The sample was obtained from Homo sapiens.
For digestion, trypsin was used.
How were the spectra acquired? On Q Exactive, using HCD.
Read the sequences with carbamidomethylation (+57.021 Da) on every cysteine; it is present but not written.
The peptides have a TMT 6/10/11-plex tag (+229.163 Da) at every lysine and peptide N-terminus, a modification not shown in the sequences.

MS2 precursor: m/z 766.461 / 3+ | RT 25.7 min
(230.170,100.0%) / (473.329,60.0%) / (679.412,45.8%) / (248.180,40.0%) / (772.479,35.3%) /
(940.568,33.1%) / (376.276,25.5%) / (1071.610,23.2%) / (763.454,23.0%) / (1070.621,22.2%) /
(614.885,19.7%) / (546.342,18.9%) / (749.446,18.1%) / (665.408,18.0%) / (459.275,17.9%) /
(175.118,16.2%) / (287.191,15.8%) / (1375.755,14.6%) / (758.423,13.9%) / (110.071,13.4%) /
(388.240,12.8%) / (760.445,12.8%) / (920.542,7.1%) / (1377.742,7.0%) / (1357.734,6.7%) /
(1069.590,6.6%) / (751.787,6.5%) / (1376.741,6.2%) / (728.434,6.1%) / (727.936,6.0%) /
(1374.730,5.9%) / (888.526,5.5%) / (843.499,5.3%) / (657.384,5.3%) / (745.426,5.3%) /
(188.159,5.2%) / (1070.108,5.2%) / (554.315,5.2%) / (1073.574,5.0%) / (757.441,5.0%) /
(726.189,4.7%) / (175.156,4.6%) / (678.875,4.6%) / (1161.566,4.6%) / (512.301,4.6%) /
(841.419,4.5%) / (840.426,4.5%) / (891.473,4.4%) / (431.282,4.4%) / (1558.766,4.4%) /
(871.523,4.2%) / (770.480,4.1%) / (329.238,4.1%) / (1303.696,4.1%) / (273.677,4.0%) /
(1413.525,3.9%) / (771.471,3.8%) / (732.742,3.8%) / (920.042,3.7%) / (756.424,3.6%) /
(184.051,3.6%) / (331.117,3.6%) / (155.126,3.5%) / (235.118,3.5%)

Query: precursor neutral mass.
The expression (m/z − 1.00728) × 3 evaluates to 2296.361 Da.

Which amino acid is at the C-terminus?
The residue is lysine (K).

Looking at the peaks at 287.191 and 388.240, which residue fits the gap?
A difference of 101.049 is observed; it matches threonine (T), residue mass 101.048.

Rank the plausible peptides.
GTAPTTLKEPAPTTPK
Est. probability: 0.99

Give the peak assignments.
cleaved tag = 230.170; y2 = 473.329; b9++ = 679.412; y5 = 772.479; y7 = 940.568; y1 = 376.276; b11++ = 763.454; b8++ = 614.885; b3 = 459.275; b1 = 287.191; b6 = 758.423; b2 = 388.240; prec-H2O+++ = 760.445; y13++ isotope = 920.542; y8 = 1069.590; b10++ isotope = 728.434; b10++ = 727.936; y6 = 843.499; b5 = 657.384; a3 = 431.282; b7 = 871.523; y10++ = 770.480; y13++ = 920.042

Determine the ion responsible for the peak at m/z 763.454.
What appears at m/z 763.454 is b11++, namely the first 11 residues (GTAPTTLKEPA), charge 2+.

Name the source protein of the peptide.
Proteoglycan 4 (PRG4, Q92954), residues 711 to 726.

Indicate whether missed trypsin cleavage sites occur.
1; cleavage was missed after K8.